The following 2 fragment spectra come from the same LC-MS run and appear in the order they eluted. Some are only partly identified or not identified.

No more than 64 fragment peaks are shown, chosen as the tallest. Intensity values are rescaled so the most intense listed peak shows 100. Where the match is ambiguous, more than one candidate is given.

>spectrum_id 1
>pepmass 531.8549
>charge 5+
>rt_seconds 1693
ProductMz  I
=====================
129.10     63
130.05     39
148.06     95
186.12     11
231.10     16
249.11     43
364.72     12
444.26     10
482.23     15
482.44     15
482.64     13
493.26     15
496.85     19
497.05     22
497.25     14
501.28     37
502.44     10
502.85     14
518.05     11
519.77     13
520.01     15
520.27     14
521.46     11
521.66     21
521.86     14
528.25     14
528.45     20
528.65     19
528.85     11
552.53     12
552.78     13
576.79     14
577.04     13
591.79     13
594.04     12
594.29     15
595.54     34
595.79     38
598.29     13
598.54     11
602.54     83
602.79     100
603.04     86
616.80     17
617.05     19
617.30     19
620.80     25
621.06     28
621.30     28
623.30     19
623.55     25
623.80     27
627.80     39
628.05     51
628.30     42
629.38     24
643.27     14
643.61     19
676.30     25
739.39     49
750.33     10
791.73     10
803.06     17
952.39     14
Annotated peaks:
148.06 → y1 +E
249.11 → y2 +T
952.39 → y8
643.27 → y17 3+
676.30 → y18 3+ +V
444.26 → b4
501.28 → b5 +G
629.38 → b6 +K
364.72 → b7 2+ +V
739.39 → b14 2+
493.26 → b14 3+
803.06 → b22 3+
130.05 → y1-H2O
231.10 → y2-H2O
528.25 → precursor-H2O 5+
528.45 → precursor-NH3 5+
528.65 → precursor-NH3 5+ M+1
528.85 → precursor-NH3 5+ M+2
643.61 → y17 3+ M+1
Possible sequences:
  SRSLGKVGTRCCTKPESERMPCTE | 90%
Precursor error: -0.6 ppm; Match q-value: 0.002

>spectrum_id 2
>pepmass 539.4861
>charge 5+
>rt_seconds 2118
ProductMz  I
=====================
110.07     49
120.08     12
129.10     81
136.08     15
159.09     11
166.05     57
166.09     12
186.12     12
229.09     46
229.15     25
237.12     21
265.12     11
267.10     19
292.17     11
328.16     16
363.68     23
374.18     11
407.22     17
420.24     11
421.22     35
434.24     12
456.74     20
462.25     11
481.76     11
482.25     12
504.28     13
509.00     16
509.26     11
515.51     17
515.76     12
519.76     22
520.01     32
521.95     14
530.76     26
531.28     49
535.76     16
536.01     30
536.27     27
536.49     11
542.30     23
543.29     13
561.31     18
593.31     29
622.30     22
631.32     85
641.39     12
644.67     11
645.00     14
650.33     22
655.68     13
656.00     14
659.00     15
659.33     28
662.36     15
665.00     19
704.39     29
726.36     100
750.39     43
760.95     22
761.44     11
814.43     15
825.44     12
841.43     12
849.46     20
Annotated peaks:
166.05 → y1 +M(+15.99)
265.12 → y2 +V
726.36 → y6
363.68 → y6 2+
825.44 → y7 +V
129.10 → b2 2+ +KK
662.36 → y6-CH4SO
542.30 → b9-H2O 2+
462.25 → int(PNLH)
561.31 → int(PNLHV)
110.07 → imm H
Possible sequences:
  KKDVHMPKHPELADKNVPNLHVM(+15.99) | 60%
Looks chimeric with: NNVKFTHAF/2 at m/z 539.28, with y1 166.09, b2 229.09, y2 237.12, b3 328.16, y3 374.18, y5 622.30, y6 750.39, b7 841.43, y7 849.46

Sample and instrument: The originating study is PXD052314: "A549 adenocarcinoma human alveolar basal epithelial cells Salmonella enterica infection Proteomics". Species listed for the study: Escherichia coli and Homo sapiens. A549 cells infected with Salmonella enterica; MAPP proteasome-peptide isolation, proteasome pull-down and whole-cell extract; trypsin digestion for shotgun; label-free LC-MS/MS on Orbitrap Exploris 480. Sample details: strain: A549; material: cells. No protease was used to prepare these peptides. Instrument used: Orbitrap Exploris 480. Fragmentation used: HCD.